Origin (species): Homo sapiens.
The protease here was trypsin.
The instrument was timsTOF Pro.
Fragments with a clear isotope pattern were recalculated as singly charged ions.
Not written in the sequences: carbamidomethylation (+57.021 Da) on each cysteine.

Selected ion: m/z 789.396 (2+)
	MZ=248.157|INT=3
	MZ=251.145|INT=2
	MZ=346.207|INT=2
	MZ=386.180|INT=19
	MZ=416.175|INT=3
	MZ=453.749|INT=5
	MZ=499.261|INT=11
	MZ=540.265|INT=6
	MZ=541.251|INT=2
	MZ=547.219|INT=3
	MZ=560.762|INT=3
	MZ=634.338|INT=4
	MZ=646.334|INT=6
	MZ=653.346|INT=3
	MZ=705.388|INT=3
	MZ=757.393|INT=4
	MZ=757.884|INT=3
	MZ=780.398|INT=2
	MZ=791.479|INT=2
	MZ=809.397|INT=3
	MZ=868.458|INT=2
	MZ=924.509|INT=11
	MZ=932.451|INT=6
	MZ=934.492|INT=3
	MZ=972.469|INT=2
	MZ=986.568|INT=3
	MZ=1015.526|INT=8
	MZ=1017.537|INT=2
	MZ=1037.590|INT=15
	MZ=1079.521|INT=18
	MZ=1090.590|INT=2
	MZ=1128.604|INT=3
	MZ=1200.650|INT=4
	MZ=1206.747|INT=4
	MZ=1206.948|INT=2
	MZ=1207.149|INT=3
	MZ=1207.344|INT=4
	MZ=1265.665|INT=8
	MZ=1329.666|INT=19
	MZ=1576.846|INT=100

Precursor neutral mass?
Applying (m/z − 1.00728) × 2 yields 1576.777 Da.

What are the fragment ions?
y4 at 346.207, y8 at 932.451, y9 at 1079.521, y9^2 at 540.265, y11 at 1329.666, b3 at 386.180, b4 at 499.261, b5 at 646.334, b6 at 809.397, b7 at 972.469, y7-CH4SO at 705.388, y8-CH4SO at 868.458, y9-CH4SO at 1015.526, y10-CH4SO at 1128.604, y11-CH4SO at 1265.665, prec-CH4SO^2 at 757.393

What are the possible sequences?
TFHIFYYM(+15.99)IAGAK (99%)

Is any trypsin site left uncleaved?
No, none.